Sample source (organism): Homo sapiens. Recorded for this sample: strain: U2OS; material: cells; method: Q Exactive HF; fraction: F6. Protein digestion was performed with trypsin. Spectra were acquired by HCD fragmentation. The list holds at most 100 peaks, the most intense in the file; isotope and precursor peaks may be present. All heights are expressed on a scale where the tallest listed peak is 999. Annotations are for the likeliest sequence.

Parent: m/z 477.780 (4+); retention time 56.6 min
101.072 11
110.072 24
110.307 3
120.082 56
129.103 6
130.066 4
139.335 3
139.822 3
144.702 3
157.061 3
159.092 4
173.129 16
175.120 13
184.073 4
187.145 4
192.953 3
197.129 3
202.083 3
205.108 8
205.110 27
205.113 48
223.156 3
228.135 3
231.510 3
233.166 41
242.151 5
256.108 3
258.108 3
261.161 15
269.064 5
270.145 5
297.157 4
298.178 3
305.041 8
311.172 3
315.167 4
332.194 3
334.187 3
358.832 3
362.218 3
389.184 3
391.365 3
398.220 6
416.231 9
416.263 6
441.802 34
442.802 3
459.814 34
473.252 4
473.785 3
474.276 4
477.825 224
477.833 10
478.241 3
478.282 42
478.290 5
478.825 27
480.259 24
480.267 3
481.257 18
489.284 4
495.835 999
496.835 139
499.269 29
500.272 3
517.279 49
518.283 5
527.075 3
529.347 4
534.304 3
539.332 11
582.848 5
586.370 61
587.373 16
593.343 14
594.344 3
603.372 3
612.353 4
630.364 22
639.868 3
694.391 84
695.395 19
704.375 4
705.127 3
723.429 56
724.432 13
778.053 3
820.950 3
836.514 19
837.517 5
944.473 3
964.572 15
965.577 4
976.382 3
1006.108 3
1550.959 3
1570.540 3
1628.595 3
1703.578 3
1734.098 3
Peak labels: y1+ (175.120), y3+ (416.263), y4+ (529.347), y5+ (586.370), y6+ (723.429), y6++ (362.218), y7+ (836.514), y8+ (964.572), y9++ (539.332), y10++ (582.848), y11++ (639.868), b3+ (416.231), b4+ (517.279), b5+ (630.364), b10++ (593.343), y8-NH3++ (474.276), b3-H2O+ (398.220), b4-H2O+ (499.269), b5-H2O+ (612.353), a4+ (489.284), imm Q (101.072), imm H (110.072), imm W (159.092), b4-H2O+ isotope (500.272), b4+ isotope (518.283), y5+ isotope (587.373), y6+ isotope (724.432), y7+ isotope (837.517), y8+ isotope (965.577)
First choice: KWTTLNSLQLHGLQLR (0.99)
PTMs: none
Formula: C86H142N26O23
Calculated mass: 1907.0741 Da
Intensity explained: 17%